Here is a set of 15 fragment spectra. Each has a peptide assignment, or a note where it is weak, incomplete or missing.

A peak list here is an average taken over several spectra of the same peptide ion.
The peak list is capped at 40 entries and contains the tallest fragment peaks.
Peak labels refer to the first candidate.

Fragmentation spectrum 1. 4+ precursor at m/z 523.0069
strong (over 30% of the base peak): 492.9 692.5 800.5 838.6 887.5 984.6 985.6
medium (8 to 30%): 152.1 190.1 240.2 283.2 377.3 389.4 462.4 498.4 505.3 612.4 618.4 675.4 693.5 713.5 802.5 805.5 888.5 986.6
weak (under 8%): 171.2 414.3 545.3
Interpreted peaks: 984.6 y10, 492.9 y10 2+, 985.6 y10 isotope, 838.6 y16 2+, 887.5 y9, 800.5 y8, 612.4 y6, 283.2 b3-H2O, 713.5 y7, 888.5 y9 isotope, 414.3 b4
Proposed sequence: N[+0.9840]GQLGQQQHLPSSTDGHGVK (60%); or NGQ[+0.9840]LGQQQHLPSSTDGHGVK (10%); or NGQLGQ[+0.9840]QQHLPSSTDGHGVK (5%); or NGQLGQQ[+0.9840]QHLPSSTDGHGVK (5%)

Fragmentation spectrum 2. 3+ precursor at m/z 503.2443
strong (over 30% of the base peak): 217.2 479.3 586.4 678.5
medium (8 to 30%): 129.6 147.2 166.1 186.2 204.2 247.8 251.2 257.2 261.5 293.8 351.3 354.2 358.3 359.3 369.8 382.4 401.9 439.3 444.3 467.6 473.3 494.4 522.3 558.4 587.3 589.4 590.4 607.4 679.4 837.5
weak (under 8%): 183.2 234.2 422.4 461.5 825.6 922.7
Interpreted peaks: 586.4 b5, 678.5 y7, 479.3 y5, 590.4 y6-NH3, 351.3 y3, 204.2 y2, 439.3 b4, 587.3 b5 isotope, 251.2 b2, 293.8 b5 2+, 607.4 y6, 147.2 y1, 354.2 a3, 679.4 y7 isotope, 558.4 a5, 589.4 y6-H2O, 186.2 y2-H2O, 382.4 b3, 825.6 y8, 422.4 y4, 234.2 b2-NH3, 922.7 y9
Proposed sequence: LHMGM[+15.9949]PFAQGAFGK (90%); or LHM[+15.9949]GMPFAQGAFGK (10%)
Modifications: oxidation on M5; Molecular formula: C68H102N18O17S2; Calculated monoisotopic mass: 1506.7112 Da; Explained intensity: 68%

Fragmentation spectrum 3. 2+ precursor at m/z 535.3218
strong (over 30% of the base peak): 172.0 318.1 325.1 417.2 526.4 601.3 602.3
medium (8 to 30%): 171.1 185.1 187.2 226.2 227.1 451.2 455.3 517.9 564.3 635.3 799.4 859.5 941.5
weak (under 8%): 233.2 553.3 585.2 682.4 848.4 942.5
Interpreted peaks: 526.4 precursor-H2O 2+, 601.3 y6, 318.1 y3, 172.0 a2, 417.2 y4, 602.3 y6 isotope, 451.2 b5-H2O, 635.3 b7-H2O, 799.4 y8, 564.3 b6-H2O, 941.5 y10, 682.4 y7-H2O, 942.5 y10 isotope, 848.4 b9-H2O
Proposed sequence: QAAVVLAVNGK (99%)
Modifications: none; Molecular formula: C47H84N14O14; Calculated monoisotopic mass: 1068.6291 Da; Explained intensity: 71%

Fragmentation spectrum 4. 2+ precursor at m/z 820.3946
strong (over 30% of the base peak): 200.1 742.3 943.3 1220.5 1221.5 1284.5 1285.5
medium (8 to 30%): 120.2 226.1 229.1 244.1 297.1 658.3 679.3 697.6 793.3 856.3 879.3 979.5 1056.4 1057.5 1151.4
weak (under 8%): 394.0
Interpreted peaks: 1284.5 y11, 200.1 a2, 1285.5 y11 isotope, 742.3 y6, 943.3 y8, 1056.4 y9, 856.3 y7, 679.3 b6-H2O, 1057.5 y9 isotope, 394.0 y3-NH3
Proposed sequence: NLQPMISNPM[+15.9949]STYK (90%)
Modifications: oxidation on M10; Molecular formula: C70H114N18O23S2; Calculated monoisotopic mass: 1638.7746 Da; Explained intensity: 57%

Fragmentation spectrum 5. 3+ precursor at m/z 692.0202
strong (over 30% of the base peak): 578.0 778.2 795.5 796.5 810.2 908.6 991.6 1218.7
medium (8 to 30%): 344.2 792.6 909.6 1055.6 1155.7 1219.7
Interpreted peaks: 795.5 y6, 810.2 y13 2+, 908.6 y7, 578.0 y14 3+, 1218.7 y9, 796.5 y6 isotope, 1055.6 y8, 344.2 b6 2+, 909.6 y7 isotope, 1219.7 y9 isotope
Proposed sequence: LDNIETGIYM[+15.9949]LHC[+57.0215]LPLR (90%)
Modifications: oxidation on M10 and carbamidomethylation on C13; Molecular formula: C91H148N24O27S2; Calculated monoisotopic mass: 2073.0387 Da; Explained intensity: 76%

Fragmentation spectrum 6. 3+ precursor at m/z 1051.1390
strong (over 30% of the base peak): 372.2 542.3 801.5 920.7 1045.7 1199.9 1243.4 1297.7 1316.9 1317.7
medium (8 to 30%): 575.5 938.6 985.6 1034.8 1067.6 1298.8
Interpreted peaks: 1243.4 y20 2+, 801.5 y6, 1316.9 y21 2+, 1199.9 y19 2+, 1297.7 y10, 920.7 y14 2+, 938.6 y7, 1067.6 y8, 1034.8 y16 2+, 575.5 y4, 1298.8 y10 isotope
Proposed sequence: QM[+15.9949]LMFSSDQDLHEYITEEHPEWELK (45%); or QMLM[+15.9949]FSSDQDLHEYITEEHPEWELK (45%)

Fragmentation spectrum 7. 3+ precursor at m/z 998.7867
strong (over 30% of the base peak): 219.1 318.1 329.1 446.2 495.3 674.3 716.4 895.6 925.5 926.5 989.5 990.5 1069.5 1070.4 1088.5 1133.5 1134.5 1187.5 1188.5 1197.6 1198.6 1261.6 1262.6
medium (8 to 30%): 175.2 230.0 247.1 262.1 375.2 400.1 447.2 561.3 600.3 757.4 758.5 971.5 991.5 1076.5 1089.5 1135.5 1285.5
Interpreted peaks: 989.5 y9, 495.3 y9 2+, 1133.5 y11, 1187.5 b10, 990.5 y9 isotope, 446.2 y4, 1261.6 y13, 1134.5 y11 isotope, 219.1 a2, 895.6 y19-H2O 2+ or b17 2+, 318.1 b3, 1188.5 b10 isotope, 1088.5 b9, 674.3 y6, 1262.6 y13 isotope, 247.1 b2, 758.5 b14-H2O 2+, 375.2 y3, 561.3 y5, 1089.5 b9 isotope, 175.2 y1, 1076.5 y10, 262.1 y2, 971.5 y9-H2O, 447.2 y4 isotope
Proposed sequence: M[+15.9949]VALFDHEEVGSDSAQ[+0.9840]GAGSPAM[+15.9949]LDALSR (99%)
Modifications: oxidation on M1, deamidation on Q16 and oxidation on M23; Molecular formula: C124H196N34O48S2; Calculated monoisotopic mass: 2993.3383 Da; Explained intensity: 65%

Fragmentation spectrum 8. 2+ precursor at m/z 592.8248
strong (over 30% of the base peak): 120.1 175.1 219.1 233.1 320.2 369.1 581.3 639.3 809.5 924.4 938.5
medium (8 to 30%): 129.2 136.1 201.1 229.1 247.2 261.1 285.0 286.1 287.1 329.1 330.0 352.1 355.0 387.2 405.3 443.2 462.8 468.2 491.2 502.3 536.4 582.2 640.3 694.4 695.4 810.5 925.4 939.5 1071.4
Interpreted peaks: 120.1 Imm-F, 809.5 y7, 924.4 y8, 639.3 y5, 369.1 y3-H2O, 233.1 a2, 320.2 y5 2+, 175.1 y1, 462.8 y8 2+, 536.4 y9 2+, 810.5 y7 isotope, 387.2 y3, 502.3 y4, 405.3 y7 2+ or a4, 925.4 y8 isotope, 1071.4 y9, 261.1 b2, 640.3 y5 isotope
Proposed sequence: LFDGLHDVLR (99%)
Modifications: none; Molecular formula: C54H85N15O15; Calculated monoisotopic mass: 1183.6350 Da; Explained intensity: 56%

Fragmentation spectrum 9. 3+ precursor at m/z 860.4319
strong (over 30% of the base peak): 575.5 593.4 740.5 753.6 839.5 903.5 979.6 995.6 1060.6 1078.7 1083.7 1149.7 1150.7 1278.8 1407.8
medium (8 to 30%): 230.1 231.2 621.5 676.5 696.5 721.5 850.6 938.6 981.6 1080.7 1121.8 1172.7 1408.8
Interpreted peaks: 903.5 y7, 979.6 b9, 1060.6 b10-H2O, 1078.7 b10, 740.5 y6, 1149.7 b11, 575.5 b11 2+, 593.4 y5, 753.6 b7, 1407.8 b13, 1150.7 b11 isotope, 1278.8 b12, 1408.8 b13 isotope, 1121.8 a11, 1172.7 y10, 850.6 b8
Proposed sequence: LDTVRPAPEVAEELGVYM[+15.9949]VGFDR (90%)
Modifications: oxidation on M18; Molecular formula: C114H179N29O37S; Calculated monoisotopic mass: 2578.2737 Da; Explained intensity: 64%

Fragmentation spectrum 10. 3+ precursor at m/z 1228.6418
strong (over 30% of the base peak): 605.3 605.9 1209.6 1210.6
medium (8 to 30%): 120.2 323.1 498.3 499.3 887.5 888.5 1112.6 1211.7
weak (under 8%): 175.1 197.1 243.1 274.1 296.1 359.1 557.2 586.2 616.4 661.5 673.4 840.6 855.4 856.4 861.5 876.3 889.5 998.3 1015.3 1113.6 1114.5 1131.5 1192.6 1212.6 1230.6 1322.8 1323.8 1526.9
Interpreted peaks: 1209.6 y11, 1210.6 y11 isotope, 605.3 y11 2+, 887.5 y8, 888.5 y8 isotope, 1112.6 y10, 120.2 Imm-F, 175.1 y1, 1192.6 y11-NH3, 1322.8 y12, 1323.8 y12 isotope, 1526.9 y14, 1230.6 b12, 1131.5 b11, 243.1 b2-H2O, 359.1 y3, 876.3 b8, 673.4 b6-NH3
Proposed sequence: LFEDNAGEIAAVFLEPVVGN[+0.9840]AGFIPPQPGFLNALR (85%)
Modifications: deamidation on N20; Molecular formula: C172H259N41O49; Calculated monoisotopic mass: 3682.9035 Da; Explained intensity: 63%

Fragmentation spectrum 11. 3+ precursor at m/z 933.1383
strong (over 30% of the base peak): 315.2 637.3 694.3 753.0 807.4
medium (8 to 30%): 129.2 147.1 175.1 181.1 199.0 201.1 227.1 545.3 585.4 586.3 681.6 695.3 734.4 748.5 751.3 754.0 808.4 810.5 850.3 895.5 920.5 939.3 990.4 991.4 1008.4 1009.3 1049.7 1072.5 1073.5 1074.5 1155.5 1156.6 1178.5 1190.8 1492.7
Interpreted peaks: 694.3 y8, 807.4 y9, 637.3 y7, 315.2 y3, 695.3 y8 isotope, 808.4 y9 isotope, 1049.7 y11, 1008.4 b10, 895.5 y18 2+, 990.4 b10-H2O, 751.3 b7, 920.5 y10, 1492.7 y15, 1009.3 b10 isotope, 1178.5 y12 or a12, 850.3 b8, 939.3 b18 2+, 810.5 b16 2+, 147.1 y1, 201.1 y2-NH3
Proposed sequence: QEHLN[+0.9840]GAVGTPTVGQEEEIIGPGPAPAK (80%); or Q[+0.9840]EHLNGAVGTPTVGQEEEIIGPGPAPAK (10%)

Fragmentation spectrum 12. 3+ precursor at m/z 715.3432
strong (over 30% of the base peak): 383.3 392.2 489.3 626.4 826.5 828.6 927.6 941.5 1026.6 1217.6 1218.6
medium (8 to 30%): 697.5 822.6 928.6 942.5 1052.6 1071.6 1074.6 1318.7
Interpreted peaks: 828.6 y14 2+, 941.5 y8, 927.6 b8, 1217.6 y10, 383.3 y3, 826.5 y7, 626.4 y5, 489.3 b4, 1218.6 y10 isotope, 928.6 b8 isotope, 697.5 b6-H2O, 942.5 y8 isotope, 1318.7 b11, 1074.6 b9, 1052.6 y9-H2O
Proposed sequence: MPLM[+15.9949]PELVFEDISQDHAR (50%); or M[+15.9949]PLMPELVFEDISQDHAR (40%)

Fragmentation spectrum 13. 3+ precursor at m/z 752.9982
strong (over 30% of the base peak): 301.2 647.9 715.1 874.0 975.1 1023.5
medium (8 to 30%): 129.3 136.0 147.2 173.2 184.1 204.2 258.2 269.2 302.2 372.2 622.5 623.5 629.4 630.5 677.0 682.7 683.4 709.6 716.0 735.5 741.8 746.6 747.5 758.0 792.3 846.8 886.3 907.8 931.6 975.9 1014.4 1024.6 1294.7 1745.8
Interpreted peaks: 1023.5 y17 2+, 647.9 y11 2+, 301.2 y3, 715.1 y18 3+, 975.1 y16 2+, 874.0 y14 2+, 629.4 y6, 682.7 y17 3+, 184.1 a2, 792.3 y13 2+, 931.6 y15 2+, 204.2 y2, 147.2 y1, 630.5 y6 isotope, 1294.7 y11, 136.0 Imm-Y, 372.2 y4
Proposed sequence: NPPSDYC[+57.0215]EPRPQ[+0.9840]WPC[+57.0215]APGK (99%)
Modifications: carbamidomethylation on C7, deamidation on Q12 and carbamidomethylation on C15; Molecular formula: C98H141N27O31S2; Calculated monoisotopic mass: 2255.9728 Da; Explained intensity: 67%

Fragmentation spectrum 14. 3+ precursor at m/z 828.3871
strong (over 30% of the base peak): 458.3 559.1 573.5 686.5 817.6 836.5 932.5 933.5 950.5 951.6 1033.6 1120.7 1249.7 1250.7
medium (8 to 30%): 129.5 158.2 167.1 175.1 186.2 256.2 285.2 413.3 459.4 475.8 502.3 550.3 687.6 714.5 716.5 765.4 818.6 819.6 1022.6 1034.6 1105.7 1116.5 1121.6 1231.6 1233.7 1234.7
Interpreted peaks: 458.3 y4, 836.5 b9, 1120.7 y10, 1249.7 y11, 817.6 y7, 573.5 y5, 1250.7 y11 isotope, 933.5 b10-H2O, 932.5 y8, 1033.6 y9, 686.5 y6, 1105.7 b22 2+, 819.6 b9-NH3, 459.4 y4 isotope, 818.6 y7 isotope, 687.6 y6 isotope, 1234.7 b13, 1121.6 y10 isotope, 765.4 b8, 186.2 b2, 1034.6 y9 isotope, 175.1 y1, 285.2 b3, 1231.6 y11-H2O, 158.2 a2 or y1-NH3
Proposed sequence: NAVTHNGAAN[+0.9840]PSVESTDMIDSPVR (90%); or NAVTHN[+0.9840]GAANPSVESTDMIDSPVR (5%)
Modifications: deamidation on N10; Molecular formula: C101H163N31O40S; Calculated monoisotopic mass: 2482.1394 Da; Explained intensity: 65%

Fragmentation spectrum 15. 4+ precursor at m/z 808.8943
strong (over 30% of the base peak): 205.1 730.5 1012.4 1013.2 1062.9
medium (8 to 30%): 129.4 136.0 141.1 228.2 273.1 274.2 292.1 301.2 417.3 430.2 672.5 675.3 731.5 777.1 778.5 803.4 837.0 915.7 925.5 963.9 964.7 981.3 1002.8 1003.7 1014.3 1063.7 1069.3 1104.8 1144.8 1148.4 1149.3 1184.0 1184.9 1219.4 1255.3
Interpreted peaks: 1012.4 y17 2+, 205.1 b2, 1148.4 y20 2+, 963.9 y16 2+, 228.2 y2-H2O or b4 2+, 136.0 Imm-Y, 1184.0 y21 2+, 915.7 y15 2+, 292.1 b3, 1003.7 y17-H2O 2+, 430.2 y8 2+, 1255.3 y23 2+, 981.3 y27 3+
Proposed sequence: M[+15.9949]GSYLGVAAASANPPHFIHLC[+57.0215]YKPTDGN[+0.9840]VK (45%); or M[+15.9949]GSYLGVAAASAN[+0.9840]PPHFIHLC[+57.0215]YKPTDGNVK (45%)

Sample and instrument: Species sampled: Zea mays. For these spectra the fragmentation method was HCD. Low-resolution MS/MS; allow 0.5 m/z on fragment masses.